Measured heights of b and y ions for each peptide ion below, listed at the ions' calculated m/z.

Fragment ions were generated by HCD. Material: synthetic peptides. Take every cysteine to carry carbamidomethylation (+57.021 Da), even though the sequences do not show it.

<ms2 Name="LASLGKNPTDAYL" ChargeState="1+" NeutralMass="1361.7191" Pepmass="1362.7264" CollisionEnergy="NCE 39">
<mz>185.128 272.160 679.330 684.404</mz>
<RelativeIntensity>981 999 119 384</RelativeIntensity>
<annotation>"b2" "b3" "y6" "b7"</annotation>
</ms2>

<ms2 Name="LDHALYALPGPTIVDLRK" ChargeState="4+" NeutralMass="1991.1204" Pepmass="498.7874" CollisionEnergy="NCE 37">
<mz>147.113 208.653 229.118 303.214 314.531 315.700 357.184 365.889 366.177 372.242 392.703 416.298 422.766 437.214 471.293 499.803 526.282 531.325 548.330 550.298 604.872 630.393 713.362 743.477 784.399 844.525 897.483 941.578 998.599 1095.652</mz>
<RelativeIntensity>83 61 14 50 15 55 13 171 246 39 12 999 44 490 619 352 52 440 849 373 28 672 314 369 613 320 34 150 355 15</RelativeIntensity>
<annotation>"y1" "y3++" "b2" "y2" "y8+++" "y5++" "b6++" "y10+++" "b3" "y6++" "b7++" "y3" "y7++" "b4" "y8++" "y9++" "b10++" "y4" "y10++" "b5" "y11++" "y5" "b6" "y6" "b7" "y7" "b8" "y8" "y9" "y10"</annotation>
</ms2>

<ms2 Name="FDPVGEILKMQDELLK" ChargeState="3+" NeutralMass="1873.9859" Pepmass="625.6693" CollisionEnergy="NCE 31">
<mz>147.113 260.197 263.103 360.155 373.281 502.324 502.776 559.318 615.860 617.350 680.381 708.892 745.409 758.426 806.953 864.466 876.450 1004.544 1117.629 1230.713 1416.777</mz>
<RelativeIntensity>166 114 337 28 42 131 83 69 73 66 44 999 118 376 968 105 317 200 138 51 32</RelativeIntensity>
<annotation>"y1" "y2" "b2" "b3" "y3" "y4" "y8++" "y9++" "y10++" "y5" "y11++" "y12++" "y6" "y13++" "y14++" "y15++" "y7" "y8" "y9" "y10" "y12"</annotation>
</ms2>

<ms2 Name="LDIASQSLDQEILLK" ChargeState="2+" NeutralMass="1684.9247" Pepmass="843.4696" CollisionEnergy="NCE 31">
<mz>147.113 229.118 260.197 342.202 373.281 413.239 486.365 500.271 615.408 628.330 715.362 729.414 743.466 858.493 971.577 1058.609 1186.668 1273.700 1344.737</mz>
<RelativeIntensity>457 893 363 999 540 270 250 122 119 170 117 63 194 429 271 719 310 667 389</RelativeIntensity>
<annotation>"y1" "b2" "y2" "b3" "y3" "b4" "y4" "b5" "y5" "b6" "b7" "y13++" "y6" "y7" "y8" "y9" "y10" "y11" "y12"</annotation>
</ms2>

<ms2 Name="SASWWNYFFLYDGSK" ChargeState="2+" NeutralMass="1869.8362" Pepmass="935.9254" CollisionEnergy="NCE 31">
<mz>147.113 159.076 234.145 246.108 291.166 406.193 432.188 569.257 618.267 682.341 829.409 895.373 976.477 1139.541 1253.584 1439.663 1625.742</mz>
<RelativeIntensity>125 395 106 155 754 647 146 999 63 706 833 64 919 569 904 534 26</RelativeIntensity>
<annotation>"y1" "b2" "y2" "b3" "y3" "y4" "b4" "y5" "b5" "y6" "y7" "b7" "y8" "y9" "y10" "y11" "y12"</annotation>
</ms2>

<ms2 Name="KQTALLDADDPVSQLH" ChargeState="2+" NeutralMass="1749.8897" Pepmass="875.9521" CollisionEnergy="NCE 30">
<mz>156.077 257.161 269.161 358.208 397.219 429.246 484.251 536.269 542.330 583.320 584.796 634.330 655.414 677.846 680.373 741.875 770.441 795.400 798.417 811.905 841.478 910.427 956.505 981.464 1071.532 1096.491 1168.584 1209.575 1267.653 1322.659 1354.685 1393.696 1482.743 1494.743 1595.828</mz>
<RelativeIntensity>999 160 357 120 133 135 375 25 288 26 129 34 272 24 920 29 216 208 34 27 75 126 129 235 474 375 23 279 105 116 34 64 23 53 16</RelativeIntensity>
<annotation>"y1" "b2" "y2" "b3" "y3" "b4" "y4" "b10++" "b5" "y5" "b11++" "b12++" "b6" "b13++" "y6" "b14++" "b7" "y7" "b15++" "y15++" "b8" "y8" "b9" "y9" "b10" "y10" "b11" "y11" "b12" "y12" "b13" "y13" "b14" "y14" "b15"</annotation>
</ms2>

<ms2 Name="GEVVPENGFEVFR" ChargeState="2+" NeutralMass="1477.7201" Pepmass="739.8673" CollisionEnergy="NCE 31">
<mz>175.119 187.071 286.140 322.187 385.208 421.256 482.261 499.241 547.767 550.298 597.301 697.367 754.388 868.431 997.474 1094.526 1193.595 1292.663</mz>
<RelativeIntensity>23 234 557 18 39 25 1 2 302 18 36 14 45 122 67 999 51 10</RelativeIntensity>
<annotation>"y1" "b2" "b3" "y2" "b4" "y3" "b5" "y8++" "y9++" "y4" "y10++" "y5" "y6" "y7" "y8" "y9" "y10" "y11"</annotation>
</ms2>

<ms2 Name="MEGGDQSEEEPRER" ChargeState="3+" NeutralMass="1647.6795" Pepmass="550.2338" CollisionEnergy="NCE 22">
<mz>175.119 261.090 279.161 318.112 343.683 375.133 408.204 472.725 490.160 516.241 557.315 580.271 618.219 637.784 666.295 694.805 737.791 759.327 834.293 963.336 1092.379</mz>
<RelativeIntensity>3 223 13 13 6 3 6 5 8 22 4 40 2 19 47 999 3 312 2 1 2</RelativeIntensity>
<annotation>"y1" "b2" "y4++" "b3" "y5++" "b4" "y6++" "y7++" "b5" "y8++" "y4" "y9++" "b6" "y10++" "y11++" "y12++" "b13++" "y13++" "b8" "b9" "b10"</annotation>
</ms2>

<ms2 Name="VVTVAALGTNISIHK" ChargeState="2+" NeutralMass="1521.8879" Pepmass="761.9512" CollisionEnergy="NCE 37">
<mz>147.113 199.144 284.172 300.192 397.256 399.260 470.297 484.288 597.372 711.415 812.462 869.484 982.568 1053.605 1124.642 1223.711 1324.758</mz>
<RelativeIntensity>167 776 791 707 213 86 95 453 131 125 169 999 485 553 578 188 203</RelativeIntensity>
<annotation>"y1" "b2" "y2" "b3" "y3" "b4" "b5" "y4" "y5" "y6" "y7" "y8" "y9" "y10" "y11" "y12" "y13"</annotation>
</ms2>